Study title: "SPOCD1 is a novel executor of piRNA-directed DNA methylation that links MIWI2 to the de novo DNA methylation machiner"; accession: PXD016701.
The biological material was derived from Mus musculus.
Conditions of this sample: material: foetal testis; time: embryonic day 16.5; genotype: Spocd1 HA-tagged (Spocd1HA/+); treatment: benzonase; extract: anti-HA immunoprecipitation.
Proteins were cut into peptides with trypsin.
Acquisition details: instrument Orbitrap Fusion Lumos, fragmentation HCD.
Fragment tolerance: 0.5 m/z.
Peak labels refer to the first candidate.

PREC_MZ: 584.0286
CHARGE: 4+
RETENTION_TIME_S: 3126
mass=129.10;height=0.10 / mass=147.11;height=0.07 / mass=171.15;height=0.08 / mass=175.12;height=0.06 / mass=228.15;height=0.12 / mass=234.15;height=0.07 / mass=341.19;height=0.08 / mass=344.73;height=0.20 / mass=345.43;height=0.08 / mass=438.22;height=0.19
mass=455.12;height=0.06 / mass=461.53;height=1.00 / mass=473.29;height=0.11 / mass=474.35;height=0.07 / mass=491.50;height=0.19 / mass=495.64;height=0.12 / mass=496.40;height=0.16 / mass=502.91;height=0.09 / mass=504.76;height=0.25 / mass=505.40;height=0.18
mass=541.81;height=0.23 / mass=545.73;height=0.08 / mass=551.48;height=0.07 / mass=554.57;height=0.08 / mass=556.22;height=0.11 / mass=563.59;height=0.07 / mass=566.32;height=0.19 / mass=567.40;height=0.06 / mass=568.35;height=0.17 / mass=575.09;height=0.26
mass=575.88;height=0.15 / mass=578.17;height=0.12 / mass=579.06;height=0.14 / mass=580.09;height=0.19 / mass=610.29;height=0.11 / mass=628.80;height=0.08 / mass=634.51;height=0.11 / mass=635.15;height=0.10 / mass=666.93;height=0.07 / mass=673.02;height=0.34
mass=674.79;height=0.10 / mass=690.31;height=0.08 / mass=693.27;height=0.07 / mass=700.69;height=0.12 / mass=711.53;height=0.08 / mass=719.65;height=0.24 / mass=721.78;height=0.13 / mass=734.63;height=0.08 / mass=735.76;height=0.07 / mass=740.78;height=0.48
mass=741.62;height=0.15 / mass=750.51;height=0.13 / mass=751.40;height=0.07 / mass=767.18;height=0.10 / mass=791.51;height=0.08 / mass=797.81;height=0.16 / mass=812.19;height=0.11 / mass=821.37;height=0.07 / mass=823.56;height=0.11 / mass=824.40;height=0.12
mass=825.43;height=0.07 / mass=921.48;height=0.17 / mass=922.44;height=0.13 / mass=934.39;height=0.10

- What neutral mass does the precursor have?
  2332.085 Da [(m/z − 1.00728) × 4].

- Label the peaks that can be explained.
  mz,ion
175.12,y1 +R
473.29,y4 +NIA
812.19,y15(2+)
541.81,y15(3+)
634.51,y17(3+) +YD
673.02,y18(3+) +D
740.78,y20(3+) +GM(+15.99)
171.15,b2 +LG
823.56,b15(2+)
228.15,y2-H2O
341.19,y3-H2O
693.27,b6-H2O

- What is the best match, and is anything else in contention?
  {"LGM(+15.99)DYDGRPHSGLDDSKNIAR": "98%"}

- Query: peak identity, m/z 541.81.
  At m/z 541.81: y15(3+), corresponding to the last 15 residues (GRPHSGLDDSKNIAR), charge 3+.

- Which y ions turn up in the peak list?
  y1, y4, y15, y17, y18 and y20.

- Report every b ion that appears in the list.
  b2 and b15.